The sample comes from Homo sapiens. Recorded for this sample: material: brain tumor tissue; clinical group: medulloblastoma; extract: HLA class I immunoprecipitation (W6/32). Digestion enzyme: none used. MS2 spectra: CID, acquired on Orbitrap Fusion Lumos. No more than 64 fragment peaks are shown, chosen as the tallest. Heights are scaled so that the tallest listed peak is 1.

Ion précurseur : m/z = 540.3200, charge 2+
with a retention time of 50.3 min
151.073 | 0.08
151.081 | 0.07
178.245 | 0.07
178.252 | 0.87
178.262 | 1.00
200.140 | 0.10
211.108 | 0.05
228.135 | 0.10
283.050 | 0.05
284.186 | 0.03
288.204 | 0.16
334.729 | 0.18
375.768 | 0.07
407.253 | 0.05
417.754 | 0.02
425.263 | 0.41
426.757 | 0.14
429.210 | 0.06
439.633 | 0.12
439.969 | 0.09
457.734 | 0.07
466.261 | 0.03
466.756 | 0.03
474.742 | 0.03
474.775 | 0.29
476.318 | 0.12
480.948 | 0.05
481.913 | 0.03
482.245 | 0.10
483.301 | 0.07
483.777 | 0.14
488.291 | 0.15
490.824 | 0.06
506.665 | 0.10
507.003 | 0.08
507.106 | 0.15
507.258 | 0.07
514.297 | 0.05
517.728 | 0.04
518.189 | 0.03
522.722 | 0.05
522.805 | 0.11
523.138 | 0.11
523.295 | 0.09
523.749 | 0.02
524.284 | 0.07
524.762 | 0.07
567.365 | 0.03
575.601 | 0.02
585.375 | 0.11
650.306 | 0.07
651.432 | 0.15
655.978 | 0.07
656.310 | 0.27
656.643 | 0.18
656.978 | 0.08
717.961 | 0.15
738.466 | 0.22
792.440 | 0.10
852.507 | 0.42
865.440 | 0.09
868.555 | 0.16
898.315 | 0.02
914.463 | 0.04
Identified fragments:
288.204,y2
425.263,y3
651.432,y5
738.466,y6
852.507,y7
426.757,y7^2
483.301,y8^2
228.135,b2
429.210,b4
792.440,b7
474.775,b8^2
407.253,y3-H2O
417.754,y7-H2O^2
211.108,b2-NH3
524.284,b5-H2O
466.261,b8-NH3^2
200.140,a2
Peptide call: NLNSIIHRL
Certainty: secure
Chemical formula: C47H82N16O13
Share of listed intensity explained: 30%
Source protein: Homeobox protein cut-like 1 (CUX1, P39880)
Position in protein: 1483-1491
Species: Homo sapiens
Precursor neutral mass: 1078.625 Da
Stretches of unproven order: none